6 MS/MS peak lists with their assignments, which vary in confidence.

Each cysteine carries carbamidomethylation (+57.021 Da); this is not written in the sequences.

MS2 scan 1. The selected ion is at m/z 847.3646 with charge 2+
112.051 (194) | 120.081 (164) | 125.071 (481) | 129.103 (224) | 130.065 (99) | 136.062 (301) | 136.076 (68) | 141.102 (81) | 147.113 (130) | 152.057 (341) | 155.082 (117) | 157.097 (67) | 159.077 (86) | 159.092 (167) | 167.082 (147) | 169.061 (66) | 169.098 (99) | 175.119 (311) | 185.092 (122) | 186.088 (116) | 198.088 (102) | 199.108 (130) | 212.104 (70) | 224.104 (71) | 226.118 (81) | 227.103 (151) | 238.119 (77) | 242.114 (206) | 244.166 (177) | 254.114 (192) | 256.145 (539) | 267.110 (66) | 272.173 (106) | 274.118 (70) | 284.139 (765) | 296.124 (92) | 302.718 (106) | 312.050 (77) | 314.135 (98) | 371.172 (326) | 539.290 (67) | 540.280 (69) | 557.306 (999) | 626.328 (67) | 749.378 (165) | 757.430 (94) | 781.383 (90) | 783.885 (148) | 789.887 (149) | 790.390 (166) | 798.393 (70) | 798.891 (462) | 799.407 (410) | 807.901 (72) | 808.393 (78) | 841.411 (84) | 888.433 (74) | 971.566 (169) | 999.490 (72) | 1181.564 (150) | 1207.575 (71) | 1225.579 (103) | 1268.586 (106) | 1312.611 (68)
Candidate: PWSPESANTS[+79.9663]PPSTR
Est. probability: 85%
Lower-ranked matches: none close
Theoretical neutral mass: 1692.7145 Da | Bonds covered: 4 of 14 | Species: Neurospora crassa | Peptide ends: one end was not made by the enzyme
Fragment annotation:
112.051 (194) [none] | 120.081 (164) [none] | 125.071 (481) [none] | 129.103 (224) [none] | 130.065 (99) [none] | 136.062 (301) [none] | 136.076 (68) [none] | 141.102 (81) [none] | 147.113 (130) [none] | 152.057 (341) [none] | 155.082 (117) [none] | 157.097 (67) [none] | 159.077 (86) [none] | 159.092 (167) [W immonium] | 167.082 (147) [none] | 169.061 (66) [none] | 169.098 (99) [none] | 175.119 (311) [y1] | 185.092 (122) [none] | 186.088 (116) [none] | 198.088 (102) [none] | 199.108 (130) [none] | 212.104 (70) [none] | 224.104 (71) [none] | 226.118 (81) [none] | 227.103 (151) [none] | 238.119 (77) [none] | 242.114 (206) [none] | 244.166 (177) [none] | 254.114 (192) [none] | 256.145 (539) [a2] | 267.110 (66) [none] | 272.173 (106) [none] | 274.118 (70) [none] | 284.139 (765) [b2] | 296.124 (92) [internal SPE-H2O] | 302.718 (106) [none] | 312.050 (77) [none] | 314.135 (98) [internal SPE] | 371.172 (326) [b3] | 539.290 (67) [y5-H2O] | 540.280 (69) [y5-NH3] | 557.306 (999) [y5] | 626.328 (67) [y6-H3PO4] | 749.378 (165) [none] | 757.430 (94) [none] | 781.383 (90) [none] | 783.885 (148) [none] | 789.887 (149) [none] | 790.390 (166) [none] | 798.393 (70) [none] | 798.891 (462) [none] | 799.407 (410) [none] | 807.901 (72) [none] | 808.393 (78) [none] | 841.411 (84) [y8-H3PO4] | 888.433 (74) [none] | 971.566 (169) [none] | 999.490 (72) [y10-H3PO4] | 1181.564 (150) [none] | 1207.575 (71) [none] | 1225.579 (103) [y12-H3PO4] | 1268.586 (106) [none] | 1312.611 (68) [y13-H3PO4]

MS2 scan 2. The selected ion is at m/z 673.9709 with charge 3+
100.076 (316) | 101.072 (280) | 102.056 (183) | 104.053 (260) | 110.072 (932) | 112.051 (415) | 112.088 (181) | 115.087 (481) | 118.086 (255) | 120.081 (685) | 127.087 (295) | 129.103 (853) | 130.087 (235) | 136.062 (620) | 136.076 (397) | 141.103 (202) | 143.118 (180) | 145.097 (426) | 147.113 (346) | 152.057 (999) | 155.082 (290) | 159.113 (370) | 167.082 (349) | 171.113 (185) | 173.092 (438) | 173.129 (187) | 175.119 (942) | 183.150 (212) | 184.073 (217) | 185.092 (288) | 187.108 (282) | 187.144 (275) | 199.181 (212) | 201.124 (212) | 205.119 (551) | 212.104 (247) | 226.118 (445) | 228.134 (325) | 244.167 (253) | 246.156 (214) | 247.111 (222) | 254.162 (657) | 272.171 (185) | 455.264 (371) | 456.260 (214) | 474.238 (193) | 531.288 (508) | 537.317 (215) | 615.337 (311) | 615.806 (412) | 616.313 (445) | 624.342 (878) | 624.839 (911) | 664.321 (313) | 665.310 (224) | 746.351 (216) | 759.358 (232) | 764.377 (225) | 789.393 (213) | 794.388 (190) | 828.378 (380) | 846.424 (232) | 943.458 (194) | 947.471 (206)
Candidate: no peptide assigned

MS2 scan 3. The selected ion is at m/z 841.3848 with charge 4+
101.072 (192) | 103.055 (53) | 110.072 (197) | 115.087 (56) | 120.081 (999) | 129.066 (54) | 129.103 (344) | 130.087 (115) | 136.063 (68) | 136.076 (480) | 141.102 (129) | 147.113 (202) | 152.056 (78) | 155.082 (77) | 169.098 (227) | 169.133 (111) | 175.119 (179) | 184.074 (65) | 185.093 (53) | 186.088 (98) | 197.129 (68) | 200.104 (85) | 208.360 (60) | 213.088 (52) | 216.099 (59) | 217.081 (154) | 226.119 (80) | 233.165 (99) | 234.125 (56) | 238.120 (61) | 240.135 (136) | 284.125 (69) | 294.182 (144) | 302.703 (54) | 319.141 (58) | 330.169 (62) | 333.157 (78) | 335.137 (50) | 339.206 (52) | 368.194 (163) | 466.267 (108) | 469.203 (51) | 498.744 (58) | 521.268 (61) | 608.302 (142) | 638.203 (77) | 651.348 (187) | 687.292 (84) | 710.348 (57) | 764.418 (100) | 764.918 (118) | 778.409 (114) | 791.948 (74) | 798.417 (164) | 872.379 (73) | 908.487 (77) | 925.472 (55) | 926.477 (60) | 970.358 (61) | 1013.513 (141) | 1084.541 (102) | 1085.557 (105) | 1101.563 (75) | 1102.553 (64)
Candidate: KLSVSHNDDVFDMS[+79.9663]PGTPVSNQFGISGSTTR via the M+2 peak
Est. probability: 25%
Lower-ranked matches: KLSVSHNDDVFDMSPGT[+79.9663]PVSNQFGISGSTTR via the M+2 peak (confidence 15%); KLSVSHNDDVFDMS[+79.9663]PGTPVSN[+0.9840]QFGISGSTTR via the M+1 peak (confidence 5%); KLSVSHNDDVFDMSPGTPVS[+79.9663]NQFGISGSTTR via the M+2 peak (confidence 5%)
Fragment annotation under the best match:
101.072 (192) [Q immonium] | 103.055 (53) [none] | 110.072 (197) [H immonium] | 115.087 (56) [none] | 120.081 (999) [F immonium] | 129.066 (54) [none] | 129.103 (344) [none] | 130.087 (115) [none] | 136.063 (68) [none] | 136.076 (480) [none] | 141.102 (129) [none] | 147.113 (202) [none] | 152.056 (78) [none] | 155.082 (77) [none] | 169.098 (227) [none] | 169.133 (111) [none] | 175.119 (179) [y1] | 184.074 (65) [none] | 185.093 (53) [none] | 186.088 (98) [none] | 197.129 (68) [none] | 200.104 (85) [none] | 208.360 (60) [none] | 213.088 (52) [none] | 216.099 (59) [none] | 217.081 (154) [none] | 226.119 (80) [none] | 233.165 (99) [none] | 234.125 (56) [none] | 238.120 (61) [none] | 240.135 (136) [none] | 284.125 (69) [none] | 294.182 (144) [none] | 302.703 (54) [none] | 319.141 (58) [none] | 330.169 (62) [none] | 333.157 (78) [internal QFG] | 335.137 (50) [none] | 339.206 (52) [none] | 368.194 (163) [none] | 466.267 (108) [none] | 469.203 (51) [none] | 498.744 (58) [b9 2+] | 521.268 (61) [y5] | 608.302 (142) [y6] | 638.203 (77) [none] | 651.348 (187) [none] | 687.292 (84) [none] | 710.348 (57) [none] | 764.418 (100) [none] | 764.918 (118) [none] | 778.409 (114) [y8] | 791.948 (74) [none] | 798.417 (164) [none] | 872.379 (73) [none] | 908.487 (77) [none] | 925.472 (55) [y9] | 926.477 (60) [y9 isotope] | 970.358 (61) [none] | 1013.513 (141) [none] | 1084.541 (102) [none] | 1085.557 (105) [none] | 1101.563 (75) [none] | 1102.553 (64) [none]

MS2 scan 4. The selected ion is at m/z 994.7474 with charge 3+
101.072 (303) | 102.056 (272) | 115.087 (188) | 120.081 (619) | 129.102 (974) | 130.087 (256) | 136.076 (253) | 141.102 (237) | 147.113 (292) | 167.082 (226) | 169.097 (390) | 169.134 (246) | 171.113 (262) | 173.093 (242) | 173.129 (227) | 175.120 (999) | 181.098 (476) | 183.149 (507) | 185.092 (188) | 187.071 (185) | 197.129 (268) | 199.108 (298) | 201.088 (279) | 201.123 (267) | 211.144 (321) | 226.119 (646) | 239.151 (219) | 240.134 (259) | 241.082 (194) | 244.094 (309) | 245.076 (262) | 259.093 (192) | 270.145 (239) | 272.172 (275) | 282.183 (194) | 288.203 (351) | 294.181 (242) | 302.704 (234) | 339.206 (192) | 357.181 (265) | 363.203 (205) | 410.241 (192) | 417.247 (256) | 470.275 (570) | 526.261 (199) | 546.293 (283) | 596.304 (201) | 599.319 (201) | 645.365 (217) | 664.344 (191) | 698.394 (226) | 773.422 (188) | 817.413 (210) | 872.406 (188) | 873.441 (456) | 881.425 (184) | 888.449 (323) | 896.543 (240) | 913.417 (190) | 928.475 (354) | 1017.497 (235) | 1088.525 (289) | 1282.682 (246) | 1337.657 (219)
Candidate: TSVS[+79.9663]VGT[+79.9663]PVADQFADEEAEDQVEELR via the M+1 peak
Est. probability: 35%
Lower-ranked matches: TS[+79.9663]VSVGT[+79.9663]PVADQFADEEAEDQVEELR via the M+1 peak (confidence 30%); T[+79.9663]SVSVGT[+79.9663]PVADQFADEEAEDQVEELR via the M+1 peak (confidence 20%)
Localization is not certain.
Species: Neurospora crassa
Fragment annotation under the best match:
101.072 (303) [Q immonium] | 102.056 (272) [E immonium] | 115.087 (188) [none] | 120.081 (619) [F immonium] | 129.102 (974) [none] | 130.087 (256) [none] | 136.076 (253) [none] | 141.102 (237) [none] | 147.113 (292) [none] | 167.082 (226) [none] | 169.097 (390) [none] | 169.134 (246) [none] | 171.113 (262) [none] | 173.093 (242) [none] | 173.129 (227) [none] | 175.120 (999) [y1] | 181.098 (476) [none] | 183.149 (507) [none] | 185.092 (188) [none] | 187.071 (185) [none] | 197.129 (268) [none] | 199.108 (298) [none] | 201.088 (279) [none] | 201.123 (267) [none] | 211.144 (321) [none] | 226.119 (646) [none] | 239.151 (219) [none] | 240.134 (259) [none] | 241.082 (194) [none] | 244.094 (309) [none] | 245.076 (262) [none] | 259.093 (192) [none] | 270.145 (239) [b3-H2O] | 272.172 (275) [none] | 282.183 (194) [none] | 288.203 (351) [y2] | 294.181 (242) [none] | 302.704 (234) [none] | 339.206 (192) [none] | 357.181 (265) [b4-H3PO4] | 363.203 (205) [none] | 410.241 (192) [none] | 417.247 (256) [y3] | 470.275 (570) [none] | 526.261 (199) [none] | 546.293 (283) [y4] | 596.304 (201) [none] | 599.319 (201) [none] | 645.365 (217) [y5] | 664.344 (191) [none] | 698.394 (226) [none] | 773.422 (188) [y6] | 817.413 (210) [none] | 872.406 (188) [none] | 873.441 (456) [none] | 881.425 (184) [none] | 888.449 (323) [y7] | 896.543 (240) [none] | 913.417 (190) [none] | 928.475 (354) [none] | 1017.497 (235) [y8] | 1088.525 (289) [y9] | 1282.682 (246) [none] | 1337.657 (219) [none]

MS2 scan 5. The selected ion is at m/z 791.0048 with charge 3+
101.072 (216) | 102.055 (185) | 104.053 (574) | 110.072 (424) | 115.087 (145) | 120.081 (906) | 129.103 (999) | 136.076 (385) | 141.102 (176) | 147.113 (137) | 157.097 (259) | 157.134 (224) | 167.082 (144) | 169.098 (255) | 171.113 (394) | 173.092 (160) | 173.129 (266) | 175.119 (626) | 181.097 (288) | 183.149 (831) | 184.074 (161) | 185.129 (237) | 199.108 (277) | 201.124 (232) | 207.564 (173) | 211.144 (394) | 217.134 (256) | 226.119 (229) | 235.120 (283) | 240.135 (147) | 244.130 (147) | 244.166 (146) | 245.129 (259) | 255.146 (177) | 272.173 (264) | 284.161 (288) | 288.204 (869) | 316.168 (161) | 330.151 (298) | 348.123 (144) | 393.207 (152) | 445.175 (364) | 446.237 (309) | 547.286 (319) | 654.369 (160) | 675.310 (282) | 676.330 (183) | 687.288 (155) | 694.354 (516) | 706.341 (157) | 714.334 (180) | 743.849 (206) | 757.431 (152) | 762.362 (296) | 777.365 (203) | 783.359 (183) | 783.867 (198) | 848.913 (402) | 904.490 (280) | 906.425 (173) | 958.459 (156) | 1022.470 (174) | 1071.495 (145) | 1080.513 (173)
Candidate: unknown

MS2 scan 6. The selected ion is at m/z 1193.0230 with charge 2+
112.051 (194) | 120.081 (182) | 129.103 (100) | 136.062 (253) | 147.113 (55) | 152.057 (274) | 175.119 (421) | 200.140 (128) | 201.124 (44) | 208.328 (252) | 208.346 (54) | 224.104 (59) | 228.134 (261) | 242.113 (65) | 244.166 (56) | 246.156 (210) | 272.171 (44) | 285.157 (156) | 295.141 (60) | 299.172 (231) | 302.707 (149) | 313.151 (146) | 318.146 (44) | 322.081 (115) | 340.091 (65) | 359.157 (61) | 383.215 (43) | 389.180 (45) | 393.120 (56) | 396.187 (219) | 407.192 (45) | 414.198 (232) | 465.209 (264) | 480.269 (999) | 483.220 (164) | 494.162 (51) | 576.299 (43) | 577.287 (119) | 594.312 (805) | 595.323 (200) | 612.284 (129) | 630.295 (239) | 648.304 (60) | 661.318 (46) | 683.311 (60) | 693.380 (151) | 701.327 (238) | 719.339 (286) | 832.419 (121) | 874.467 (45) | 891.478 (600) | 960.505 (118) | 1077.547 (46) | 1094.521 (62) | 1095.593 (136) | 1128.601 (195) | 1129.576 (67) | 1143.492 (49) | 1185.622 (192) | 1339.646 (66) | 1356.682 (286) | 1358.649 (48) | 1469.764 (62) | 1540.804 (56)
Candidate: S[+79.9663]ATATSFAIGNGPAS[+79.9663]PTVNPHAR via the M+1 peak
Est. probability: 65%
Lower-ranked matches: SAT[+79.9663]ATSFAIGNGPAS[+79.9663]PTVNPHAR via the M+1 peak (confidence 30%)
Localization is not certain.
Species: Neurospora crassa
Fragment annotation under the best match:
112.051 (194) [none] | 120.081 (182) [F immonium] | 129.103 (100) [none] | 136.062 (253) [none] | 147.113 (55) [none] | 152.057 (274) [none] | 175.119 (421) [y1] | 200.140 (128) [none] | 201.124 (44) [internal TV] | 208.328 (252) [none] | 208.346 (54) [none] | 224.104 (59) [none] | 228.134 (261) [none] | 242.113 (65) [b3-H3PO4] | 244.166 (56) [none] | 246.156 (210) [y2] | 272.171 (44) [none] | 285.157 (156) [internal IGN] | 295.141 (60) [none] | 299.172 (231) [none] | 302.707 (149) [none] | 313.151 (146) [b4-H3PO4] | 318.146 (44) [none] | 322.081 (115) [b3-H2O] | 340.091 (65) [b3] | 359.157 (61) [none] | 383.215 (43) [y3] | 389.180 (45) [none] | 393.120 (56) [b4-H2O] | 396.187 (219) [none] | 407.192 (45) [internal ATSF] | 414.198 (232) [b5-H3PO4] | 465.209 (264) [none] | 480.269 (999) [y4] | 483.220 (164) [none] | 494.162 (51) [b5-H2O] | 576.299 (43) [none] | 577.287 (119) [y5-NH3] | 594.312 (805) [y5] | 595.323 (200) [none] | 612.284 (129) [none] | 630.295 (239) [none] | 648.304 (60) [b7-H3PO4] | 661.318 (46) [none] | 683.311 (60) [none] | 693.380 (151) [y6] | 701.327 (238) [none] | 719.339 (286) [b8-H3PO4] | 832.419 (121) [b9-H3PO4] | 874.467 (45) [none] | 891.478 (600) [y8] | 960.505 (118) [y9-H3PO4] | 1077.547 (46) [none] | 1094.521 (62) [none] | 1095.593 (136) [none] | 1128.601 (195) [y11-H3PO4] | 1129.576 (67) [none] | 1143.492 (49) [none] | 1185.622 (192) [y12-H3PO4] | 1339.646 (66) [none] | 1356.682 (286) [y14-H3PO4] | 1358.649 (48) [none] | 1469.764 (62) [y15-H3PO4] | 1540.804 (56) [y16-H3PO4]

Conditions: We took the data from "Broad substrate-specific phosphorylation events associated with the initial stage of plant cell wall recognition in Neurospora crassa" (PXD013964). Sample source (organism): Neurospora crassa. Digestion was done with trypsin. Spectra were acquired on Q Exactive.